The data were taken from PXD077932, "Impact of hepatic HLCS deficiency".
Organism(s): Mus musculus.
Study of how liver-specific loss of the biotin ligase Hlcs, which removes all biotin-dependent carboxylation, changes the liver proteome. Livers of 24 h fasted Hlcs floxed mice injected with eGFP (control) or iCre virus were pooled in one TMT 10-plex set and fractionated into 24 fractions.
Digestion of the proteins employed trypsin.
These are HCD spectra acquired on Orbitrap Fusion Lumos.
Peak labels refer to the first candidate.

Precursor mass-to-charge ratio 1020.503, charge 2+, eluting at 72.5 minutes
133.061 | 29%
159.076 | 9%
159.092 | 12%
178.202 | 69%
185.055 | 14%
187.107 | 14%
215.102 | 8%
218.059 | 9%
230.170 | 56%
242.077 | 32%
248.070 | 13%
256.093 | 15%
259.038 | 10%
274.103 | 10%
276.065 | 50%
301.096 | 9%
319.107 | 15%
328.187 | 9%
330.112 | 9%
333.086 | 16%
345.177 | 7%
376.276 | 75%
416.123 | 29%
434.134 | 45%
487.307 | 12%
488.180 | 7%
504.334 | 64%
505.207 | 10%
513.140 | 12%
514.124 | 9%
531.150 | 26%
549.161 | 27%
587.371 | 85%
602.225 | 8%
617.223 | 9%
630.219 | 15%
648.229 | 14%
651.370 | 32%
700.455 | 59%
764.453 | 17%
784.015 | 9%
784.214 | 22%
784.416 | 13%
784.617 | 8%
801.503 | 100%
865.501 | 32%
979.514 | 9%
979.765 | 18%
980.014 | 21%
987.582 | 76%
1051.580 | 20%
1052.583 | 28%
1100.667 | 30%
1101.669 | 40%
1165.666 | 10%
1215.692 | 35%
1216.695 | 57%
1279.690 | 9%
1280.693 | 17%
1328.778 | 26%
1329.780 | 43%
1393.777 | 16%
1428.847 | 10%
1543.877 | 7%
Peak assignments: {"imm W": 159.092, "cleaved tag": 230.170, "a2": 248.070, "int. GTD-H2O": 256.093, "int. GTD": 274.103, "b2": 276.065, "int. C[+57.0215]GT-H2O": 301.096, "int. C[+57.0215]GT": 319.107, "int. DVL": 328.187, "b3": 333.086, "y1": 376.276, "b4-H2O": 416.123, "b4": 434.134, "y2-NH3": 487.307, "y2": 504.334, "b5-H2O": 531.150, "b5": 549.161, "y3-CH4SO": 587.371, "b6-H2O": 630.219, "b6": 648.229, "y3": 651.370, "y4-CH4SO": 700.455, "y4": 764.453, "y5-CH4SO": 801.503, "y5": 865.501, "y6-CH4SO": 987.582, "y6": 1051.580, "y7-CH4SO": 1100.667, "y7-CH4SO M+1": 1101.669, "y8-CH4SO": 1215.692, "y8": 1279.690, "y9-CH4SO": 1328.778}
First choice: DC[+57.0215]GTDVLDLWTLM[+15.9949]QK[+229.1629]
Conf.: 0.99
Modified residues: carbamidomethylation on C2, oxidation on M13 and a TMT 6/10/11-plex tag on K15
Molecular formula: C85[13C]4H143N20[15N]O29S2
Monoisotopic mass: 2038.9907 Da
Explained intensity: 66%
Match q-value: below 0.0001
Observed mass: 2038.991 Da
Order taken from the database: D1-C2, D8-L9